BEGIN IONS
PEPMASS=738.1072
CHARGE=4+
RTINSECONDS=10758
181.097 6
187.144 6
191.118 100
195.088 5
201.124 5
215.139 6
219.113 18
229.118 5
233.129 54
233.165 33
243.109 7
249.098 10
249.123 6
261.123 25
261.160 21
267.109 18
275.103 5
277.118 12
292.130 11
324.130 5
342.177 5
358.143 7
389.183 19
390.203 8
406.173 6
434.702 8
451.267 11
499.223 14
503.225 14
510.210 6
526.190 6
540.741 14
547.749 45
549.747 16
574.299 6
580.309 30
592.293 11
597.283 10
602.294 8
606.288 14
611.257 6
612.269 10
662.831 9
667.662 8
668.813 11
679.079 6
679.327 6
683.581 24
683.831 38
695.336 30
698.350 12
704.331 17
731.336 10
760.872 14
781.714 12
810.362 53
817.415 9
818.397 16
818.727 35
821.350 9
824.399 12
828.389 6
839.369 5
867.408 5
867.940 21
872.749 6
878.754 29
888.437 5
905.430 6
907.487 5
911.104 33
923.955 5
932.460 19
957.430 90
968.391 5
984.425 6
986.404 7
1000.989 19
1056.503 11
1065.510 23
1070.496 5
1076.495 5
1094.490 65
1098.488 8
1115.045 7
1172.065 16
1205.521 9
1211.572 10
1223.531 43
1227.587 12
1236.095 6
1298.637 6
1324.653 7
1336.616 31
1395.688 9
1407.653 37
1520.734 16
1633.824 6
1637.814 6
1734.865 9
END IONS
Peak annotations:
m/z 451.267: y(3) +YIR
m/z 580.309: y(4) +E
m/z 695.336: y(5) +D
m/z 810.362: y(6) +D
m/z 957.430: y(7) +F
m/z 1094.490: y(8) +H
m/z 547.749: y(8)^2+
m/z 1223.531: y(9) +E
m/z 612.269: y(9)^2+
m/z 1336.616: y(10) +L
m/z 668.813: y(10)^2+
m/z 1407.653: y(11) +A
m/z 704.331: y(11)^2+
m/z 1520.734: y(12) +L
m/z 760.872: y(12)^2+
m/z 1633.824: y(13) +L
m/z 817.415: y(13)^2+
m/z 1734.865: y(14) +T
m/z 867.940: y(14)^2+
m/z 932.460: y(15)^2+ +E
m/z 1000.989: y(16)^2+ +H
m/z 667.662: y(16)^3+
m/z 1065.510: y(17)^2+ +E
m/z 1115.045: y(18)^2+ +V
m/z 1172.065: y(19)^2+ +N
m/z 781.714: y(19)^3+
m/z 1236.095: y(20)^2+ +Q
m/z 824.399: y(20)^3+
m/z 878.754: y(21)^3+ +Y
m/z 911.104: y(22)^3+ +P
m/z 683.581: y(22)^4+
m/z 219.113: b(2) +AF
m/z 1205.521: y(9)-H2O
m/z 923.955: y(15)-NH3^2+
m/z 1056.503: y(17)-H2O^2+
m/z 1227.587: y(20)-NH3^2+
m/z 191.118: a(2)
m/z 187.144: int TL-CO
m/z 201.124: int VE-CO
m/z 215.139: int TL
m/z 229.118: int VE
m/z 233.129: int PY-CO
m/z 243.109: int QN
m/z 249.098: int EH-H2O
m/z 261.123: int PY
m/z 267.109: int EH
m/z 292.130: int YQ
m/z 342.177: int QNV
m/z 389.183: int PYQ
m/z 406.173: int YQN
m/z 503.225: int PYQN
m/z 602.294: int PYQNV
m/z 731.336: int PYQNVE
m/z 683.831: y(22)^4+ isotope
Call: AFPYQNVEHETLLALEHFDDEYIR
Posterior probability: 0.99
Other contenders: nothing close
Formula: C135H193N33O42 | Monoisotopic mass: 2948.3981 Da | Precursor mass error: +0.5 ppm | Bond coverage: 20 of 23 | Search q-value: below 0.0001 | Source protein: Oxidoreductase, FAD-binding (CT1139, Q8KDB5) | Location: 370-393 | Taxon: Chlorobaculum tepidum | Observed mass: 2948.400 Da | Stretches of unproven order: A1-F2, Y22-R24

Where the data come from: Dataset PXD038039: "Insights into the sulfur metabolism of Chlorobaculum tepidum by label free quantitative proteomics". The sample derives from Chlorobaculum tepidum TLS. Conditions of this sample: material: whole cell lysate; time: 20 hours post incubation. The enzyme used for digestion was trypsin. Fragmentation used: HCD.